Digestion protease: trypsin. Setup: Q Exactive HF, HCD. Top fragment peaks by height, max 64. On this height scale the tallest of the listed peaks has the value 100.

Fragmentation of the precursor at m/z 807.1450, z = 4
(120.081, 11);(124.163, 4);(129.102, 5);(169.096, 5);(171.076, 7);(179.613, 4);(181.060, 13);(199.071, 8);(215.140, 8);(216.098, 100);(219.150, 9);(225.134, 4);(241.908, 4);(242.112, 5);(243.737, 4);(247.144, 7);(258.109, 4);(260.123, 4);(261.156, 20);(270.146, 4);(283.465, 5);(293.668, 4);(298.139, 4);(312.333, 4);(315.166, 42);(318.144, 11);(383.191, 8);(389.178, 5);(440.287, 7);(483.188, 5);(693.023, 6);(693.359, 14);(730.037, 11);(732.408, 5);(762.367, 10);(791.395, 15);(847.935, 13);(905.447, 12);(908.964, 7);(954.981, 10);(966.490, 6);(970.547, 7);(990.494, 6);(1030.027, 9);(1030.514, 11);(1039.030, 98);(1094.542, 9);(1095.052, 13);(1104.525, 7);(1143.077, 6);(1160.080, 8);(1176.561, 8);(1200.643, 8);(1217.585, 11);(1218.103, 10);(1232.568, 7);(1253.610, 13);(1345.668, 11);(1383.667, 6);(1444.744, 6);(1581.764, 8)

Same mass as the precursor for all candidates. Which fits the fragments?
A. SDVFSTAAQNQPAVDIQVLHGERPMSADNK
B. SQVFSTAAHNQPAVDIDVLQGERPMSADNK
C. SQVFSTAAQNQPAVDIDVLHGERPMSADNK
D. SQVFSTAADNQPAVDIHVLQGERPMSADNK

Answer: D (SQVFSTAADNQPAVDIHVLQGERPMSADNK). b and y ion matches: 12 for A, 8 for B, 5 for C and 15 for D.

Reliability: near certain, 99%
Peak identities:
120.081,imm. F
129.102,y1-H2O
169.096,internal PA
199.071,b2-NH3
216.098,b2
219.150,internal VF-CO
242.112,internal STA-H2O
247.144,internal VF
258.109,internal AAD
260.123,internal STA
261.156,y2
298.139,b3-NH3
315.166,b3
383.191,internal PAVD
693.023,y19+++
791.395,y14++
847.935,y15++
905.447,y16++
954.981,y17++
990.494,y18++
1030.027,y19-H2O++
1030.514,y19-NH3++
1039.030,y19++
1094.542,y20-NH3++
1095.052,y20-NH3++ 13C
1160.080,y21++
1217.585,y22++
1232.568,y11
1345.668,y12
1581.764,y14